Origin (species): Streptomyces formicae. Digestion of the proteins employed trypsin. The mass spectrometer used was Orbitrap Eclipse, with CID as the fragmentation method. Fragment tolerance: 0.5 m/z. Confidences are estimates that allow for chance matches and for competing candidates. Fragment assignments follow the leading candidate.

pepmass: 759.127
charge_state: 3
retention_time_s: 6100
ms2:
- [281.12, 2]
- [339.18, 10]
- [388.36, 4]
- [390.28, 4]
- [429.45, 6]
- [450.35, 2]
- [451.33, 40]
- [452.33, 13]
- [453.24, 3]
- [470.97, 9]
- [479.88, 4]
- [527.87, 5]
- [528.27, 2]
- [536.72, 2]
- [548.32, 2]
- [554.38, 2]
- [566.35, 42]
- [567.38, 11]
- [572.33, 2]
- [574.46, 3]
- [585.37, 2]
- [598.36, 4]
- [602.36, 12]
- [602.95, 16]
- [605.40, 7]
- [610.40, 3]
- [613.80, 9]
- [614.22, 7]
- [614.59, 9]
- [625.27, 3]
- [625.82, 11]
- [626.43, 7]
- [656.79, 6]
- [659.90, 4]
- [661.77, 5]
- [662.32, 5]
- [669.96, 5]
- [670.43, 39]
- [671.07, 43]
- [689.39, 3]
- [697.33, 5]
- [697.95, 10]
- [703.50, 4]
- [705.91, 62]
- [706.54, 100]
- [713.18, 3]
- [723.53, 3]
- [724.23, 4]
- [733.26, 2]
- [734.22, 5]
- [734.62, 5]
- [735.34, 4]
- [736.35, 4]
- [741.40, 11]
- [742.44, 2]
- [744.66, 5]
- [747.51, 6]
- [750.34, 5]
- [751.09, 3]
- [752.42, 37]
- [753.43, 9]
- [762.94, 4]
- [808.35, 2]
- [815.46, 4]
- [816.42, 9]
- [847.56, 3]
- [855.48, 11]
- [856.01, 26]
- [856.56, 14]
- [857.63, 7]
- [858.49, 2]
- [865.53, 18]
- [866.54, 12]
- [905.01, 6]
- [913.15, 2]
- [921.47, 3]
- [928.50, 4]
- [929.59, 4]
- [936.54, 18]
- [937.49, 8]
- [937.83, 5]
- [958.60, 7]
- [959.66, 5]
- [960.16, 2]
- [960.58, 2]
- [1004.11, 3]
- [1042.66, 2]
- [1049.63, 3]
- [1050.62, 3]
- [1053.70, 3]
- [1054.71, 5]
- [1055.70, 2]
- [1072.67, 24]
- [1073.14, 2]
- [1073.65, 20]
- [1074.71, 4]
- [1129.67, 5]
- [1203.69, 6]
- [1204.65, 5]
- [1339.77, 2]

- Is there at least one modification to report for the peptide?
  Yes. What should be reported: a TMTpro tag on the N-terminus and a TMTpro tag on K16.

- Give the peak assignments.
    451.33 y1
  566.35 y2
  752.42 y3
  865.53 y4
  936.54 y5
  1049.63 y6
  1203.69 y8
  602.36 y8^2+
  574.46 b3
  958.60 b7
  1072.67 b8
  613.80 b10^2+
  1339.77 b11
  670.43 b11^2+
  705.91 b12^2+
  856.01 b14^2+
  548.32 y2-H2O
  1054.71 b8-H2O
  452.33 y1 M+1
  567.38 y2 M+1
  753.43 y3 M+1
  866.54 y4 M+1
  937.49 y5 M+1
  959.66 b7 M+1
  1055.70 b8-H2O M+1
  1204.65 y8 M+1

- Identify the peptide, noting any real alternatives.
  (tmtpro)-VAVLGLTNPGIAIWDK(tmtpro) - 99%

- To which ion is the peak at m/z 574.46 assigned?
  The m/z 574.46 peak is b3, meaning the first 3 residues (VAV), charge 1+.

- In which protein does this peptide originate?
  2',3'-cyclic-nucleotide 2'-phosphodiesterase (KY5_1974, A0A291Q5V7), residues 202 to 217 (not unique: other genes encoding it, 1).

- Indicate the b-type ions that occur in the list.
  b3, b7, b8, b10, b11, b12 and b14.